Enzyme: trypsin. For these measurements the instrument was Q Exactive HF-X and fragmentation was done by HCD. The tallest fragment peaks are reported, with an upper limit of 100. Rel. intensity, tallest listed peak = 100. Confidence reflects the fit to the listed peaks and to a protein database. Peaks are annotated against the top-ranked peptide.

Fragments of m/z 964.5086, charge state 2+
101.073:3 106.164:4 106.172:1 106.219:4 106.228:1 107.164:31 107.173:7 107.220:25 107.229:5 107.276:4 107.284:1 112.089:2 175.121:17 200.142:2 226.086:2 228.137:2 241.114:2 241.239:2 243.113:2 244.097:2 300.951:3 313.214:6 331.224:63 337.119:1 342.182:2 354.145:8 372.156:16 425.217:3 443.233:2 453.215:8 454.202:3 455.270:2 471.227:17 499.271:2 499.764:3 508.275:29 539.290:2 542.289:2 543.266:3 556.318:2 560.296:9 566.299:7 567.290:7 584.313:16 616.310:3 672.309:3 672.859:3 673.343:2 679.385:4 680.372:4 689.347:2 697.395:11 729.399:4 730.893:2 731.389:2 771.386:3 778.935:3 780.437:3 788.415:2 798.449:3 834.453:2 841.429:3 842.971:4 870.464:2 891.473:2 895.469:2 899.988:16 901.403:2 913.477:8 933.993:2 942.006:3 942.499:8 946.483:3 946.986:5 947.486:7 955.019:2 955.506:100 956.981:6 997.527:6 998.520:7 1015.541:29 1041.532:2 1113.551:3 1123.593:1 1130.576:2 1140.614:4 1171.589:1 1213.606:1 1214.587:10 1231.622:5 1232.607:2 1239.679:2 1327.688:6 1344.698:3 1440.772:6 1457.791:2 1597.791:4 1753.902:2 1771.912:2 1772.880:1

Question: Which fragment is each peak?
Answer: {"y1 +R": 175.121, "y2 +R": 331.224, "y4 +ND": 560.296, "y5 +E": 689.347, "y6 +V": 788.415, "y8 +QV": 1015.541, "y8++": 508.275, "y9 +D": 1130.576, "y10 +T": 1231.622, "y10++": 616.310, "y11 +I": 1344.698, "y11++": 672.859, "y12 +L": 1457.791, "y12++": 729.399, "y13++ +V": 778.935, "y14++ +Q": 842.971, "y15++ +N": 899.988, "b2 +EN": 244.097, "b3 +Q": 372.156, "b4 +V": 471.227, "b5 +L": 584.313, "b6 +I": 697.395, "b7 +T": 798.449, "b8 +D": 913.477, "b9 +Q": 1041.532, "b10 +V": 1140.614, "b11 +V": 1239.679, "b14 +END": 1597.791, "b15 +R": 1753.902, "y2-H2O": 313.214, "y4-H2O": 542.289, "y4-NH3": 543.266, "y5-NH3": 672.309, "y6-NH3": 771.386, "y7-NH3": 870.464, "y8-H2O": 997.527, "y8-NH3": 998.520, "y8-H2O++": 499.271, "y8-NH3++": 499.764, "y9-NH3": 1113.551, "y10-H2O": 1213.606, "y10-NH3": 1214.587, "y11-NH3": 1327.688, "y12-NH3": 1440.772, "y14-NH3++": 834.453, "y15-NH3++": 891.473, "b2-H2O": 226.086, "b3-H2O": 354.145, "b4-H2O": 453.215, "b4-NH3": 454.202, "b5-H2O": 566.299, "b5-NH3": 567.290, "b6-H2O": 679.385, "b6-NH3": 680.372, "b7-H2O": 780.437, "b8-H2O": 895.469, "a4": 443.233, "a5": 556.318, "prec-H2O++": 955.506, "int QV-CO": 200.142, "int QV": 228.137, "int NQ": 243.113, "int NQV": 342.182, "int NQVL": 455.270, "Imm-Q": 101.073, "Imm-R-NH3": 112.089}

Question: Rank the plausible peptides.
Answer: ENQVLITDQVVENDRR
Conf.: 0.99